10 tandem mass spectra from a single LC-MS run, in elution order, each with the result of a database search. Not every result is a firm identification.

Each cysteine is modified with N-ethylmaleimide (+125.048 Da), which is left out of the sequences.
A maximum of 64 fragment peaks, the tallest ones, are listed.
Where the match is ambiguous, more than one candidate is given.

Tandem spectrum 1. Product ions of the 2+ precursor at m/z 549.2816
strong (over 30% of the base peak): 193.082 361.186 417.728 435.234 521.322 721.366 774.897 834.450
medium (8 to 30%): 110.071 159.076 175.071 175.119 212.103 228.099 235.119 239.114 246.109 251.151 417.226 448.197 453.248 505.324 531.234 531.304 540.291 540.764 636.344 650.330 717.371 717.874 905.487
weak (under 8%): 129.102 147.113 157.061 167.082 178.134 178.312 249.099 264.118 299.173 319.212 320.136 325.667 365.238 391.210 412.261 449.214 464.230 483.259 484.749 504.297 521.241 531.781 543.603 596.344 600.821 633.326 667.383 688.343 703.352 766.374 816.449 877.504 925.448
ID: THPAATAAIASS
P(correct): 0.75
Runners-up: other, 0.25
Peak annotations:
immonium H: 110.071
AS internal: 159.076
y2-H2O: 175.071
y2: 193.082
HP internal: 235.119
b2: 239.114
y3-H2O: 246.109
y3: 264.118
b7^2+: 325.667
b8^2+: 361.186
b9^2+: 417.728
b10^2+: 453.248
PAATAA internal: 483.259
b7: 650.330
b8-H2O: 703.352
b8: 721.366
b9: 834.450
b10: 905.487

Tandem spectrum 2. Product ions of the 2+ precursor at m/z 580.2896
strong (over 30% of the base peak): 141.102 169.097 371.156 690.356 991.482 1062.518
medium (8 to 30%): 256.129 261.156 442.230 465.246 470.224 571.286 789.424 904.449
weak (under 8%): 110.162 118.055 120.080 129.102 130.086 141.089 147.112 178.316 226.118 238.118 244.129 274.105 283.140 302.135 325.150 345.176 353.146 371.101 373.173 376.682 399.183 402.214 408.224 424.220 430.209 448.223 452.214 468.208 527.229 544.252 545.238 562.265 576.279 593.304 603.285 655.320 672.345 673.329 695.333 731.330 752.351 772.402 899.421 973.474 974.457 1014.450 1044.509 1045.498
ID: PASDVPQGFNK
P(correct): 0.99
Residues whose order the peaks leave open: none
Peak annotations:
immonium F: 120.080
y1-H2O: 129.102
y1-NH3: 130.086
a2: 141.102
y1: 147.112
b2: 169.097
PQ internal: 226.118
b3-H2O: 238.118
y2-NH3: 244.129
b3: 256.129
y2: 261.156
ASD internal: 274.105
PQG internal: 283.140
SDV internal: 302.135
b4-H2O: 353.146
b4: 371.156
ASDV internal: 373.173
y3: 408.224
PQGF internal: 430.209
a5: 442.230
y4-NH3: 448.223
b5-H2O: 452.214
y4: 465.246
b5: 470.224
PQGFN internal: 544.252
prec-H2O^2+: 571.286
y5-NH3: 576.279
y5: 593.304
y6-NH3: 673.329
y6: 690.356
b7: 695.333
b8: 752.351
y7-NH3: 772.402
y7: 789.424
b9: 899.421
y8: 904.449
y9-H2O: 973.474
y9-NH3: 974.457
y9: 991.482
y10-H2O: 1044.509
y10-NH3: 1045.498
y10: 1062.518

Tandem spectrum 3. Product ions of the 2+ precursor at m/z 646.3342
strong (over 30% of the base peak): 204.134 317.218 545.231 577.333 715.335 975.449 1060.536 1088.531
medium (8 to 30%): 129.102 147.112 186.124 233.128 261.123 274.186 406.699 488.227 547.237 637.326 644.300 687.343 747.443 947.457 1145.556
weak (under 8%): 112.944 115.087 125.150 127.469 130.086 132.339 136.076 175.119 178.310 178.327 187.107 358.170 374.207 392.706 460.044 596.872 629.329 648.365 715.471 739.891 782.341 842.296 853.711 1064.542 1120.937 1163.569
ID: ARN[+0.9840]SDVAPYIGK
P(correct): 0.95
Residues whose order the peaks leave open: A1-D5
Peak annotations:
y1-H2O: 129.102
y1-NH3: 130.086
immonium Y: 136.076
y1: 147.112
y2-H2O: 186.124
y2-NH3: 187.107
y2: 204.134
PY-CO internal: 233.128
PY internal: 261.123
y3: 317.218
b7^2+: 358.170
PYI internal: 374.207
b8^2+: 406.699
b9^2+: 488.227
b5: 545.231
y5: 577.333
prec-H2O^2+: 637.326
b6: 644.300
y6: 648.365
a7: 687.343
b7: 715.335
y7: 747.443
a9: 947.457
b9: 975.449
a10: 1060.536
b10: 1088.531
b11: 1145.556

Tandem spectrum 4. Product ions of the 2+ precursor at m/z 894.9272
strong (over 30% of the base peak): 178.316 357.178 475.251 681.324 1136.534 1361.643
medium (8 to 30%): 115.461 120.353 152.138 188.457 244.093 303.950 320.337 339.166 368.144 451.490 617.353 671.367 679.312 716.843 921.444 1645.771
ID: ENLAPQSQGGGQFPSSGK
P(correct): 0.90
Peptide ends: one end was not made by the enzyme | Residues whose order the peaks leave open: E1-N2, P5-Q6, S7-Q8, G9-F13, P14-K18
Peak annotations:
b2: 244.093
b3-H2O: 339.166
b3: 357.178
y5: 475.251
y14^2+: 681.324
y15^2+: 716.843
y10: 921.444
y12: 1136.534
y14: 1361.643

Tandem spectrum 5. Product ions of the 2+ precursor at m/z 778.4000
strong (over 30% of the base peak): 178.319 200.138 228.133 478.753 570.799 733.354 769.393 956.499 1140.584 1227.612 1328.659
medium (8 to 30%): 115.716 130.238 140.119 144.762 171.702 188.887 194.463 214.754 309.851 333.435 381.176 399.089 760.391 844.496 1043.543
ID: QVTSPSPGDSPALATK
P(correct): 0.90
Peptide ends: one end was not made by the enzyme | Residues whose order the peaks leave open: Q1-V2, P5-S6, P7-K16
Peak annotations:
a2: 200.138
b2: 228.133
y10^2+: 478.753
y12^2+: 570.799
prec-H2O^2+: 769.393
y10: 956.499
y12: 1140.584
y13: 1227.612
y14: 1328.659

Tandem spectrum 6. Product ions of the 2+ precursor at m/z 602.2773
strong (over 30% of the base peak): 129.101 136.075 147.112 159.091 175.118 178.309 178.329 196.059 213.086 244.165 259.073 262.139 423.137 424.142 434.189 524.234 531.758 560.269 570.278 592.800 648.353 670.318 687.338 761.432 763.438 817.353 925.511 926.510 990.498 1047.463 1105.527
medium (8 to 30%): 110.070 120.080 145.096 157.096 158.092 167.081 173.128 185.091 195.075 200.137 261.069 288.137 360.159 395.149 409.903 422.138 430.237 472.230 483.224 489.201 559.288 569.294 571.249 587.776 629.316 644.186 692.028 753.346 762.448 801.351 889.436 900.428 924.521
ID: GVMVM[+15.9949]VHGDDK
P(correct): 0.95
Peptide ends: one end was not made by the enzyme | Residues whose order the peaks leave open: G1-V2, G8-D9
Peak annotations:
immonium H: 110.070
a2: 129.101
y1: 147.112
b2: 157.096
y2: 262.139
b3: 288.137
y4: 434.189
y9^2+: 524.234
prec-CH4SO^2+: 570.278
y5: 571.249
y6: 670.318
y7: 817.353
y9: 1047.463

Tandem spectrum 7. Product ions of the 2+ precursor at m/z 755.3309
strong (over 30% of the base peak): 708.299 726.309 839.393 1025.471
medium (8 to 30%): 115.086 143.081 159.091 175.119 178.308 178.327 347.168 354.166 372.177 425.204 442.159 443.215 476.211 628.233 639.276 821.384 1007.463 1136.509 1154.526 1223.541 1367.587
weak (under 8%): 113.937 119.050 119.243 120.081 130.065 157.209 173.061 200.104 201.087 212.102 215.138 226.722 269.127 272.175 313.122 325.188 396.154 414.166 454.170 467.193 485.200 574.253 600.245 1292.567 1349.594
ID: AAGSS[-18.0106]EWISYEGDR
P(correct): 0.50
Runners-up: AAGSSE[-18.0106]WISYEGDR, 0.40
Peak annotations under the best match:
a2: 115.086
b2: 143.081
immonium W: 159.091
y1: 175.119
b3: 200.104
b4-H2O: 269.127
y3: 347.168
b6-H2O: 467.193
y4: 476.211
b6: 485.200
y5: 639.276
y6-H2O: 708.299
y6: 726.309
y7-H2O: 821.384
y7: 839.393
y8-H2O: 1007.463
y8: 1025.471
y9-H2O: 1136.509
y9: 1154.526
y10: 1223.541
y11-H2O: 1292.567
y12: 1367.587

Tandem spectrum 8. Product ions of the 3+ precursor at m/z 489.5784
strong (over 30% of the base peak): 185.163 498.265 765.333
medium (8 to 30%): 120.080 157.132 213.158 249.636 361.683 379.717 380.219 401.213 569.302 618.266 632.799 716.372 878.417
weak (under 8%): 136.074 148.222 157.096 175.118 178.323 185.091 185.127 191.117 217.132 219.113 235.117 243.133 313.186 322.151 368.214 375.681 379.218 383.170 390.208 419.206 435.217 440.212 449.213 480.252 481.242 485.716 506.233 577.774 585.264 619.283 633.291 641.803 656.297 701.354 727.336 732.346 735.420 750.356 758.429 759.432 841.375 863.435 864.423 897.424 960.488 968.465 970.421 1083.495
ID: ALQALENAAEDHGK
P(correct): 0.90
Peptide ends: one end was not made by the enzyme | Residues whose order the peaks leave open: A1-L2, E10-K14
Peak annotations:
a2: 157.132
b2: 185.127
b3: 313.186
y9^2+: 485.716
y11^2+: 577.774
y5: 585.264
y12-H2O^2+: 632.799
y12-NH3^2+: 633.291
y12^2+: 641.803
y6: 656.297
y7: 727.336
y8: 841.375
y9: 970.421
y10: 1083.495

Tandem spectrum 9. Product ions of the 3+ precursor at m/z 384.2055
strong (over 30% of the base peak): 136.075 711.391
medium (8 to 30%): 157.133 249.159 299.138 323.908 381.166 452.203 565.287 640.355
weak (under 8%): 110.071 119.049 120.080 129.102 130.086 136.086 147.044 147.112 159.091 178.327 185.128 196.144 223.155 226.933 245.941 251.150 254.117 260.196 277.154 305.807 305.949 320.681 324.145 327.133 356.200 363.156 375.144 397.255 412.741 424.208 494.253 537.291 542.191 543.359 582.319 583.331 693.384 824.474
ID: YYLAGWHIK
P(correct): 0.99
Residues whose order the peaks leave open: none
Peak annotations:
immonium H: 110.071
y1-H2O: 129.102
y1-NH3: 130.086
immonium Y: 136.075
y1: 147.112
LA-CO internal: 157.133
immonium W: 159.091
LA internal: 185.128
HI-CO internal: 223.155
YL-CO internal: 249.159
HI internal: 251.150
y2: 260.196
YL internal: 277.154
a2: 299.138
y5^2+: 320.681
WH internal: 324.145
b2: 327.133
y6^2+: 356.200
GWH internal: 381.166
y3: 397.255
y7^2+: 412.741
AGWH internal: 452.203
GWHI internal: 494.253
y4: 583.331
y5: 640.355
y6: 711.391
y7: 824.474

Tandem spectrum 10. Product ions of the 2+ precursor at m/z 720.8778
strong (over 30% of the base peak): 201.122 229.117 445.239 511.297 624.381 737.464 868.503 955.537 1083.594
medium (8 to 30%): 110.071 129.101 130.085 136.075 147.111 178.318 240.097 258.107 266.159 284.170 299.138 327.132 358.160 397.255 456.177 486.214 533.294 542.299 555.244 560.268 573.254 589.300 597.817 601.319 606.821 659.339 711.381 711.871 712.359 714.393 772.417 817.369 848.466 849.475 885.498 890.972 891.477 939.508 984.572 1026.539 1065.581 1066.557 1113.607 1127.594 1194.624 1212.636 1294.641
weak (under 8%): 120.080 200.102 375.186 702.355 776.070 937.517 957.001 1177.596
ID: DLEQSMLLNLHK
P(correct): 0.99
Peptide ends: one end was not made by the enzyme | Residues whose order the peaks leave open: D1-L2
Peak annotations:
immonium H: 110.071
y1-H2O: 129.101
y1-NH3: 130.085
y1: 147.111
a2: 201.122
b2: 229.117
EQ-H2O internal: 240.097
EQ internal: 258.107
y2-H2O: 266.159
y2: 284.170
b3: 358.160
y3: 397.255
b4: 486.214
y4: 511.297
y9-H2O^2+: 533.294
y9^2+: 542.299
b5-H2O: 555.244
b5: 573.254
y10-H2O^2+: 597.817
y10^2+: 606.821
y5: 624.381
prec-H2O^2+: 711.871
prec-NH3^2+: 712.359
y6: 737.464
b7: 817.369
y7: 868.503
y8-H2O: 937.517
y8: 955.537
y9-H2O: 1065.581
y9-NH3: 1066.557
y9: 1083.594
y10-H2O: 1194.624
y10: 1212.636
b11: 1294.641

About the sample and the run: Organisms in this study: Yarrowia lipolytica and Rhodotorula toruloides. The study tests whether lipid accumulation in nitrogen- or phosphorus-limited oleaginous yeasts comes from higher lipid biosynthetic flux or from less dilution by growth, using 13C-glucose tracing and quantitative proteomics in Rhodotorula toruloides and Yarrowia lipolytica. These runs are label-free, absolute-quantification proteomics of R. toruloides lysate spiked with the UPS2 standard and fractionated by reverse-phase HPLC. Recorded for this sample: strain: IFO0880; material: cells; method: label-free data-dependent acquisition, Orbitrap Fusion Lumos. Digestion of the proteins employed trypsin. The fragments were produced by HCD.